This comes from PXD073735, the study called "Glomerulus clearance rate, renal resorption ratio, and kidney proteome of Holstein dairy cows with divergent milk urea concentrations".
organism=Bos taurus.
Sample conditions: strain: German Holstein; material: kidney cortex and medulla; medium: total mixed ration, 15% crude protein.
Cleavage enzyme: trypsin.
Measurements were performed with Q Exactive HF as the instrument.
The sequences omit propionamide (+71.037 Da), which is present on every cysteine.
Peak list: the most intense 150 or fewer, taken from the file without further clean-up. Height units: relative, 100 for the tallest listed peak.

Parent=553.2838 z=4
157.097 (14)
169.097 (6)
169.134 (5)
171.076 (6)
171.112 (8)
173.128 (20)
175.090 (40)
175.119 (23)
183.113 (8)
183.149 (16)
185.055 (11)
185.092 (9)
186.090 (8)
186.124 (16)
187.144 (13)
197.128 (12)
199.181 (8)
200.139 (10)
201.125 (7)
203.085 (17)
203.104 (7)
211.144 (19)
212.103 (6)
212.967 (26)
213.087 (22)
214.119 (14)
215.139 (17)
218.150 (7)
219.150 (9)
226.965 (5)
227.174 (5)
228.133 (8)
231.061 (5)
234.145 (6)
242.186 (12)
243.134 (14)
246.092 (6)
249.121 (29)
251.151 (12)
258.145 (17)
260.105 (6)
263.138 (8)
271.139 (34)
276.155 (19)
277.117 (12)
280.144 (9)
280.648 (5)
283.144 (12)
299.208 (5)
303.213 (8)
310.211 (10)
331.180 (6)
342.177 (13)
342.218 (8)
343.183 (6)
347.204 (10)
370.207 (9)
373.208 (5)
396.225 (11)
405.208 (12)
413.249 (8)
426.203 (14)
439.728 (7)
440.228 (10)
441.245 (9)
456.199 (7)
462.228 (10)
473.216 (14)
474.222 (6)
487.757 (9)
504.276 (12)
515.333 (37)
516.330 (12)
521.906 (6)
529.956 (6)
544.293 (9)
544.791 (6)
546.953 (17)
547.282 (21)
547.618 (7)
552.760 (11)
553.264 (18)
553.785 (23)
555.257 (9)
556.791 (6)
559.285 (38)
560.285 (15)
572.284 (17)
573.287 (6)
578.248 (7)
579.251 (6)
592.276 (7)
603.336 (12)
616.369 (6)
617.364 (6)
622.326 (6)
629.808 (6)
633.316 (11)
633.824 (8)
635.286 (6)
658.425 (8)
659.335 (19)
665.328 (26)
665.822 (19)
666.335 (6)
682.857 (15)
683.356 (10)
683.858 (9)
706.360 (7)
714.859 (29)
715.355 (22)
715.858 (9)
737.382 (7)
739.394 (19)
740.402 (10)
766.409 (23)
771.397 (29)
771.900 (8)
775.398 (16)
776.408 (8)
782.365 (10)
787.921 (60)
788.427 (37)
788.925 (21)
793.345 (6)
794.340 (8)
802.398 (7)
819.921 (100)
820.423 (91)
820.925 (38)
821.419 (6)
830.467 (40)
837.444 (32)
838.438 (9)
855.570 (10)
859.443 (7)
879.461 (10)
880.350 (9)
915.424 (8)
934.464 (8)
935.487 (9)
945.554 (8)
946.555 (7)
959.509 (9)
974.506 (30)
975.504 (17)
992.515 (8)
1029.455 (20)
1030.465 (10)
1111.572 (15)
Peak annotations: 175.090 a2+, 175.119 y1+, 203.085 b2+, 203.104 y3++, 228.133 internal AGV, 260.105 b3+, 271.139 internal GVN, 310.211 internal VPL, 342.177 internal AGVN, 343.183 internal AGVN M+1, 370.207 internal GVNV, 405.208 y3+, 473.216 b5+, 474.222 b5+ M+1, 487.757 y8++, 504.276 y4+, 544.293 a6+, 546.953 y14+++, 547.282 y9-H2O++, 555.257 b6-NH3+, 572.284 b6+, 573.287 b6+ M+1, 603.336 y5+, 629.808 y10++, 665.328 y11++, 682.857 y12-CH4SO++, 683.356 y12-CH4SO++ M+1, 683.858 y12-CH4SO++ M+2, 714.859 y12++, 715.355 y12++ M+1, 715.858 y12++ M+2, 737.382 precursor+++, 739.394 y13-CH4SO++, 766.409 y6+, 771.397 y13++, 771.900 y13++ M+1, 787.921 y14-CH4SO++, 788.427 y14-CH4SO++ M+1, 788.925 y14-CH4SO++ M+2, 819.921 y14++, 820.423 y14++ M+1, 820.925 y14++ M+2, 837.444 y7+, 935.487 b10-NH3+, 974.506 y8+, 975.504 y8+ M+1, 1111.572 y9+
Match: MAGVNVPLVAM(ox)HHAYVVTER
Chance of being right: 0.99
Mods: oxidation on M11 | Formula: C97H156N28O27S2 | Theoretical neutral mass: 2209.1136 Da | Backbone bonds with an ion: 16 of 19 | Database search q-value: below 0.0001 | From protein: Sarcosine dehydrogenase (SARDH, E1BB28) | Position in protein: 282-301 | Observed mass: 2209.106 Da